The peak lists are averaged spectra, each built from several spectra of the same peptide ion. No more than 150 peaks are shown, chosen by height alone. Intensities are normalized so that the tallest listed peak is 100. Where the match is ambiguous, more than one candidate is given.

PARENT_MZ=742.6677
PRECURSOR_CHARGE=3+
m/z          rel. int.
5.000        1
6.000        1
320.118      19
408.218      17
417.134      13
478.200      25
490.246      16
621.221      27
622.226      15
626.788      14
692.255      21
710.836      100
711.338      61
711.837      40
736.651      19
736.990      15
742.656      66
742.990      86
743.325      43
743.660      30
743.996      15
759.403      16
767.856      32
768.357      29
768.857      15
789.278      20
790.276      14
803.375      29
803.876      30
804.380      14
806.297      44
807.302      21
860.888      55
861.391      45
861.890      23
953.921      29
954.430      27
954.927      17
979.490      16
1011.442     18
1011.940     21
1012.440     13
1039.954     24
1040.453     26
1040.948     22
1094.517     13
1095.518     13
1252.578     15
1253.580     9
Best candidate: FGDWDANPASADGYTHIFNK
ID confidence: 99%
Not ruled out: nothing close
Modifications: none
Formula: C101H136N26O32
Share of listed intensity explained: 97%
Bond coverage: 12 of 19
Assignments:
b3	320.12
y3	408.22
int DWD	417.13
y8^2+	490.25
b5	621.22
b5 13C	622.23
y11^2+	626.79
b6	692.26
y13^2+	710.84
y13^2+ 13C	711.34
y13^2+ 13C2	711.84
parent-H2O^3+	736.65
parent-H2O^3+ 13C	736.99
parent^3+	742.66
parent^3+ 13C	742.99
parent^3+ 13C2	743.33
parent^3+ 13C3	743.66
y6	759.40
y14^2+	767.86
y14^2+ 13C	768.36
y14^2+ 13C2	768.86
b7-NH3	789.28
b7-NH3 13C	790.28
y15^2+	803.38
y15^2+ 13C	803.88
y15^2+ 13C2	804.38
b7	806.30
b7 13C	807.30
y16^2+	860.89
y16^2+ 13C	861.39
y16^2+ 13C2	861.89
y17^2+	953.92
y17^2+ 13C	954.43
y17^2+ 13C2	954.93
y8	979.49
y18^2+	1011.44
y18^2+ 13C	1011.94
y18^2+ 13C2	1012.44
y19^2+	1039.95
y19^2+ 13C	1040.45
y19^2+ 13C2	1040.95
y9	1094.52
y9 13C	1095.52
y11	1252.58
y11 13C	1253.58

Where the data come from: The sample was sourced from Zea mays. The experiment used CID for fragmentation.